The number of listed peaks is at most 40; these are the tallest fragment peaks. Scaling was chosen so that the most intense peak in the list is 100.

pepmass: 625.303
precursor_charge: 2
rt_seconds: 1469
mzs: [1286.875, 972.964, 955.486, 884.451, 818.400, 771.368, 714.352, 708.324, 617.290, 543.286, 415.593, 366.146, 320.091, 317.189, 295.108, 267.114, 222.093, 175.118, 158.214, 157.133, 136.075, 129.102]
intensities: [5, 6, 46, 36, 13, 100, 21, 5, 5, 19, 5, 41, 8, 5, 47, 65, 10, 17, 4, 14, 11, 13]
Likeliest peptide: MYAIGGNPEAAR
Reliability: high, 99%
Mods: none
Calculated monoisotopic mass: 1248.5921 Da
Share of listed intensity explained: 82%
Assignments: 136.075 is imm(Y) | 175.118 is y1 | 267.114 is a2 | 295.108 is b2 | 317.189 is y3 | 366.146 is b3 | 543.286 is y5 | 714.352 is y7 | 771.368 is y8 | 884.451 is y9 | 955.486 is y10

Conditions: Protein cleavage by trypsin. The instrument in this experiment was Orbitrap Exploris 480; ions were fragmented by HCD.